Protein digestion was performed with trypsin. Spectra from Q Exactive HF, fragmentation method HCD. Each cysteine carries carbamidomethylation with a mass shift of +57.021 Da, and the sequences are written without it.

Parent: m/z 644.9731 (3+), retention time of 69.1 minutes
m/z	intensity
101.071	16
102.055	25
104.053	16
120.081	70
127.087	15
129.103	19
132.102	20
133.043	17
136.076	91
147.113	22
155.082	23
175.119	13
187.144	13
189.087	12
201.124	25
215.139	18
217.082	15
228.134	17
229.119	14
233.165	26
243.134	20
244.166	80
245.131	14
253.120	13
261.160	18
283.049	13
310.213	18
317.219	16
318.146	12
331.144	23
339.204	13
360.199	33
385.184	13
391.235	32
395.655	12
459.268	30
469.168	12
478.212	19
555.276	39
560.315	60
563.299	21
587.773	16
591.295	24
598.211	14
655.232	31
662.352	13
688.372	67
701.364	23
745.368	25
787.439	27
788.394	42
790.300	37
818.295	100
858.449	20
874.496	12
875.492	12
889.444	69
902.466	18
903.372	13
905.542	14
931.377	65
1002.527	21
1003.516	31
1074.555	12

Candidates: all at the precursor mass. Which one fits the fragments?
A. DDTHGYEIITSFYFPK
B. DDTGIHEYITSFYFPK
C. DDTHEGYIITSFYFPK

DDTHEGYIITSFYFPK (C). Matched b and y ion counts: 10 for A, 8 for B and 12 for C.

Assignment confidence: 0.99
Peak annotations: b7+ (818.295), imm. Y (136.076), y2+ (244.166), imm. F (120.081), y7+ (889.444), b8+ (931.377), y6+ (788.394), a7+ (790.300), y3+ (391.235), b6+ (655.232), imm. E (102.055), y5+ (701.364), y1+ (147.113), y8+ (1002.527), y1-H2O+ (129.103), b5+ (598.211), b4+ (469.168)